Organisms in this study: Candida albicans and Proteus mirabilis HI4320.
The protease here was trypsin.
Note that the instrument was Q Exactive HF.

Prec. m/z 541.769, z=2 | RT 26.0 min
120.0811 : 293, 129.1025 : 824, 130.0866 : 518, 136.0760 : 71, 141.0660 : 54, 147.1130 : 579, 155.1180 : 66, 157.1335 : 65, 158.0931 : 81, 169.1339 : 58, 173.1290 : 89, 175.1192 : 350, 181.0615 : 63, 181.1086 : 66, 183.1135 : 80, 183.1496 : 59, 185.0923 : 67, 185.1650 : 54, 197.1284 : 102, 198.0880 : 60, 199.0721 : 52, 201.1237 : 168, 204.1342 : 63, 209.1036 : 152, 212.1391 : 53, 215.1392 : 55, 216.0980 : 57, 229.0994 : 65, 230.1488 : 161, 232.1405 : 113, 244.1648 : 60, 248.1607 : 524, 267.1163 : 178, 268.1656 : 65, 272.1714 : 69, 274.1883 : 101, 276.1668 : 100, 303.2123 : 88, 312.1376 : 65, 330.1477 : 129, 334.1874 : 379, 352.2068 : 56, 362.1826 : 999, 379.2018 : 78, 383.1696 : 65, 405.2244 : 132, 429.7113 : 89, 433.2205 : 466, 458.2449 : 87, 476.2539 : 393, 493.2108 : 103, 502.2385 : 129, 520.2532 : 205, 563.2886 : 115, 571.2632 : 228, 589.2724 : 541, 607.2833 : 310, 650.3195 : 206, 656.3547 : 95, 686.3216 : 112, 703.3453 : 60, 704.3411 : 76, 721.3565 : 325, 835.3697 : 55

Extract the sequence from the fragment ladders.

With a charge of 2+, the precursor at m/z 541.769 amounts to 1081.523 Da as a neutral molecule.

Beginning at water plus a proton (19.018), read the y ions from the C-terminus:
y1 147.1130: +128.0952 = K
y2 248.1607: +101.0477 = T
y3 379.2018: +131.0411 = M
y4 476.2539: +97.0521 = P
y5 563.2886: +87.0347 = S
y6 650.3195: +87.0309 = S
y7 721.3565: +71.0370 = A
Remainder from the last y ion to MH+: 361.17 = an unread stretch

The b series is read from the N-terminus and starts from a proton (1.007):
b ion 362.1826: +361.1753 = an unread stretch
b ion 433.2205: +71.0379 = A
b ion 520.2532: +87.0327 = S
b ion 607.2833: +87.0301 = S
b ion 704.3411: +97.0578 = P
Difference between MH+ less water and the last b ion: 360.18 = an unread stretch

What the steps support is <gap 361.1753>ASSPMTK; they leave the rest open.

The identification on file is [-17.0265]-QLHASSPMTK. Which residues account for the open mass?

Gap 361.1753 -> [-17.0265]-QLH (361.175)
Its calculated mass is 1081.523 Da, and the precursor gives 1081.523.

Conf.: very high, 99%
Ions assigned:
y1-H2O	129.1025
y1-NH3	130.0866
y1	147.1130
internal HA-CO	181.1086
internal SP	185.0923
a2	197.1284
internal HA	209.1036
internal PM	229.0994
y2-H2O	230.1488
y2	248.1607
internal PMT-H2O	312.1376
internal PMT	330.1477
a3	334.1874
b3	362.1826
y3	379.2018
internal HASS	383.1696
a4	405.2244
y8^2	429.7113
b4	433.2205
y4-H2O	458.2449
y4	476.2539
b5-H2O	502.2385
b5	520.2532
y5	563.2886
b6-H2O	589.2724
b6	607.2833
y6	650.3195
b7-H2O	686.3216
y7-H2O	703.3453
b7	704.3411
y7	721.3565